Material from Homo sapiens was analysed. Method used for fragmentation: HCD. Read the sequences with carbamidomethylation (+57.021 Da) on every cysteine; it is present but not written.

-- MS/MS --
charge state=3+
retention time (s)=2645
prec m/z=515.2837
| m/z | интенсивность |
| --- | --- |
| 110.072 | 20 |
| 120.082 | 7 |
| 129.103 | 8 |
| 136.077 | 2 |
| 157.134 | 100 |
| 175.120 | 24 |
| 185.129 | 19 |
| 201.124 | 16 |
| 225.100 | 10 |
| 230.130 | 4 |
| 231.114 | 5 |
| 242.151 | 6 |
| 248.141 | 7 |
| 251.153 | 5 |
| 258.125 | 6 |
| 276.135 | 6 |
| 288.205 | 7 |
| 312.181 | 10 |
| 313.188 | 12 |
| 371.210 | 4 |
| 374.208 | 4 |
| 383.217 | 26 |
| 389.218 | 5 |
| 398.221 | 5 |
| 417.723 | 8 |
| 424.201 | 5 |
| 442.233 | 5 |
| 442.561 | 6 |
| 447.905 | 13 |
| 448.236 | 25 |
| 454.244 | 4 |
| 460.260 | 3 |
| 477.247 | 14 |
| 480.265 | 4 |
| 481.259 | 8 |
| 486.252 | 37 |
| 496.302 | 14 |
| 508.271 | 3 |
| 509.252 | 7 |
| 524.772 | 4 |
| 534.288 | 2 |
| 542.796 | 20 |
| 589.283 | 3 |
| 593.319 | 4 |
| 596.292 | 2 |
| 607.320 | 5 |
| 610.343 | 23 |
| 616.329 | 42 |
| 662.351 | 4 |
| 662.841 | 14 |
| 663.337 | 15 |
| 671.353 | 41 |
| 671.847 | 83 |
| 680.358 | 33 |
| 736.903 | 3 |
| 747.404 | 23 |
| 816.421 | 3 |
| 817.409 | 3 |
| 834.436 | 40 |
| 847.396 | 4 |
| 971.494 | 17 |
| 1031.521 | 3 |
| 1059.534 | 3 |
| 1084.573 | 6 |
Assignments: {"y1": 175.12, "y2": 312.18, "y3": 383.22, "y4": 496.30, "y5": 610.34, "y6": 747.40, "y6++": 374.21, "y7": 834.44, "y7++": 417.72, "y8": 971.49, "y8++": 486.25, "y9": 1084.57, "y9++": 542.80, "y10++": 616.33, "y11++": 680.36, "y12++": 736.90, "b2": 185.13, "b3": 313.19, "b4": 460.26, "b9++": 524.77, "y5-NH3": 593.32, "y7-H2O": 816.42, "y7-NH3": 817.41, "y8-H2O++": 477.25, "y9-NH3++": 534.29, "y10-H2O++": 607.32, "y11-H2O++": 671.35, "y11-NH3++": 671.85, "b9-NH3": 1031.52, "a2": 157.13, "internal HS": 225.10, "internal IQ": 242.15, "internal QF-CO": 248.14, "internal LH": 251.15, "internal QF": 276.14, "internal IQF": 389.22, "internal FLH": 398.22, "imm(H)": 110.07, "imm(F)": 120.08}
Sequence: AIQFLHSHNIAHR
How sure: secure, 99%
Molecular formula: C69H106N24O17
Matched intensity: 80%
Backbone bonds with an ion: 12 of 12
From protein: MAP kinase-activated protein kinase 3 (MAPKAPK3, Q16644)
Location: 153-165
Protein's organism: Homo sapiens